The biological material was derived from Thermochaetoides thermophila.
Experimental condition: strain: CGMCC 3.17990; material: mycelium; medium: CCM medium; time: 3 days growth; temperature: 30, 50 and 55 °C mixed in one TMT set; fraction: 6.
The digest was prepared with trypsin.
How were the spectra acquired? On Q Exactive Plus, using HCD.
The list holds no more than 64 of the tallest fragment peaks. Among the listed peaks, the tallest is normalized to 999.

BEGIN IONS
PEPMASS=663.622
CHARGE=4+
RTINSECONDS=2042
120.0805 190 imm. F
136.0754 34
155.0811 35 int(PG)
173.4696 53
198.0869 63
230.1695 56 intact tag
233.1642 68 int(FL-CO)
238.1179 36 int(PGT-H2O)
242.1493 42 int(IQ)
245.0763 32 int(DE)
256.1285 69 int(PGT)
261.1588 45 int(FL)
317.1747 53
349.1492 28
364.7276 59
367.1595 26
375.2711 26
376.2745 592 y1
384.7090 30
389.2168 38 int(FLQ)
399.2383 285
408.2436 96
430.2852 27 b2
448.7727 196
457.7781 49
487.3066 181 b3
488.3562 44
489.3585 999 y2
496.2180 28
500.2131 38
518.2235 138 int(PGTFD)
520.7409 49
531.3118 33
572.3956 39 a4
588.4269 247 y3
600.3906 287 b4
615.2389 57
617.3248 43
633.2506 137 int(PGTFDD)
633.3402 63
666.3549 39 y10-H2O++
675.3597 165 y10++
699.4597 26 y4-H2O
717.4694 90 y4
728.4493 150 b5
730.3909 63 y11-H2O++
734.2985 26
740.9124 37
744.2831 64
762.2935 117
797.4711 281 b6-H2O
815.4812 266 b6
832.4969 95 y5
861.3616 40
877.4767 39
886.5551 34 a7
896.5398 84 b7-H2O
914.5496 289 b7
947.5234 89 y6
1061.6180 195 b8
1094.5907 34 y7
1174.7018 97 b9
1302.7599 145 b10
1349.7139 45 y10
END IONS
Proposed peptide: [+229.1629]-SLGIQSVFLQPGTFDDEVLK[+229.1629] [99%]
Chemical formula: C116[13C]8H197N25[15N]2O36; Monoisotopic mass: 2650.4624 Da; Matched intensity: 76%; Cleavages seen: 16 of 19; Protein's organism: Chaetomium thermophilum; Residues the ladder does not order: S1-L2, P11-T13